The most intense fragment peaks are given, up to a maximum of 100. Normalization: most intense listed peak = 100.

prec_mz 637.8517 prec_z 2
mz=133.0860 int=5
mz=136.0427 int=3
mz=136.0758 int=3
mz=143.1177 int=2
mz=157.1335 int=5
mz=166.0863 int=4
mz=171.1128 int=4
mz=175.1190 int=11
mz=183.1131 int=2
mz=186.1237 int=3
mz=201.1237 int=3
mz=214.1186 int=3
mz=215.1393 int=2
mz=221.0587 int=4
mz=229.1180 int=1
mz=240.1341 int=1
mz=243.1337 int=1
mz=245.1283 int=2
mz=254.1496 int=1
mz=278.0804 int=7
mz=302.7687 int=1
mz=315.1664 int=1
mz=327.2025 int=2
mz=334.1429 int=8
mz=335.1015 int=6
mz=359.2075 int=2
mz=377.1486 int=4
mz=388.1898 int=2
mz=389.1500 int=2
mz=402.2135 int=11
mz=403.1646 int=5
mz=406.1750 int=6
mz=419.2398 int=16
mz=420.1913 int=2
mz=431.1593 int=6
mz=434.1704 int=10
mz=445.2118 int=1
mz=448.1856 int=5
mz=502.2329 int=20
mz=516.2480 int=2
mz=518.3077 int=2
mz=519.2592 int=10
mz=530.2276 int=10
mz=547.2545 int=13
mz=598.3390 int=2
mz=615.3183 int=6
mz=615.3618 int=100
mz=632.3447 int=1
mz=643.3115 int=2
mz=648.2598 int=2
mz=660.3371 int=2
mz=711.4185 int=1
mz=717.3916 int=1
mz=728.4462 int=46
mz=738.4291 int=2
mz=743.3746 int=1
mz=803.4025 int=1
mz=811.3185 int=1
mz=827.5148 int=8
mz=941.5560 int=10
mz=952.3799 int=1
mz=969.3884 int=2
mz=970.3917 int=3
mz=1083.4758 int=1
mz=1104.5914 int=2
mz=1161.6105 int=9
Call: LGM[Dioxidation]NVIPVPFR
Reliability: 0.90
Modified residues: dioxidation on M3; Monoisotopic mass: 1273.6853 Da; Error: +2.8 ppm; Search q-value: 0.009; Precursor neutral mass: 1273.689 Da; Order not fixed by the main ion series: P9-F10
Fragment ions: [(143.1177, "a2"), (171.1128, "b2"), (175.1190, "y1"), (186.1237, "internal NV-CO"), (214.1186, "internal NV"), (221.0587, "internal GM[Dioxidation]"), (245.1283, "internal PF"), (278.0804, "internal M[Dioxidation]N"), (327.2025, "internal NVI"), (334.1429, "b3"), (335.1015, "internal GM[Dioxidation]N"), (377.1486, "internal M[Dioxidation]NV"), (402.2135, "y3-NH3"), (419.2398, "y3"), (420.1913, "a4"), (431.1593, "b4-NH3"), (434.1704, "internal GM[Dioxidation]NV"), (448.1856, "b4"), (518.3077, "y4"), (519.2592, "a5"), (530.2276, "b5-NH3"), (547.2545, "b5"), (598.3390, "y5-NH3"), (615.3618, "y5"), (632.3447, "a6"), (643.3115, "b6-NH3"), (660.3371, "b6"), (711.4185, "y6-NH3"), (728.4462, "y6"), (827.5148, "y7"), (941.5560, "y8"), (1104.5914, "y9"), (1161.6105, "y10")]

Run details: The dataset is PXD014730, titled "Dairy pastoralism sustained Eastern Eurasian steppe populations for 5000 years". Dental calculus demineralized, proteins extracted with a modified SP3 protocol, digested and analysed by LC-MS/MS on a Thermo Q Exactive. Conditions of this sample: organism: Homo sapiens (ancient); material: dental calculus; extract: demineralized, SP3 protein extraction. Protease: trypsin. The spectra were recorded on Q Exactive.